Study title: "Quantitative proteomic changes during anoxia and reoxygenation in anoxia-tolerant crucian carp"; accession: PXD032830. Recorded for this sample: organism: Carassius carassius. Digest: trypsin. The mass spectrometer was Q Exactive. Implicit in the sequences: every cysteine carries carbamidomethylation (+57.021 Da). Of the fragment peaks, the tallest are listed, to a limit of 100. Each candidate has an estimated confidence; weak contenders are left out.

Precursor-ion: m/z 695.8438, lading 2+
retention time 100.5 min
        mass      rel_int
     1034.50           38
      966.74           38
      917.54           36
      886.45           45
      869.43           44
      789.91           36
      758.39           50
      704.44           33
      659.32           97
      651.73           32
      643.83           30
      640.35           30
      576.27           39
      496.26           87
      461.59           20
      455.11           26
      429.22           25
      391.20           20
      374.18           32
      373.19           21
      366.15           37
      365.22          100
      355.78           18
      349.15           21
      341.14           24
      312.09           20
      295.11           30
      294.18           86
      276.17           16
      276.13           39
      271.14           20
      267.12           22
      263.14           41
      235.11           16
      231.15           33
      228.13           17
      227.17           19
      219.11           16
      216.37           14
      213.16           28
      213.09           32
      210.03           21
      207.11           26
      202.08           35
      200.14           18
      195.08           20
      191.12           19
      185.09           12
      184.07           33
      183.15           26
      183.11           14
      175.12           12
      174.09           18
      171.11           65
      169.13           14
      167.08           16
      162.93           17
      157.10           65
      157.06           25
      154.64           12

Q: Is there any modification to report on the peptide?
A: The answer is no.

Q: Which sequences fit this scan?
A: GVNSFQVYMAFK
Estimated confidence: confident, 99%

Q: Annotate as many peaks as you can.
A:
mz,ion
294.18,y2
365.22,y3
496.26,y4
659.32,y5
758.39,y6
886.45,y7
157.10,b2
271.14,b3
276.17,y2-H2O
869.43,y7-NH3
341.14,b4-NH3
366.15,int(YMA)
391.20,int(QVY)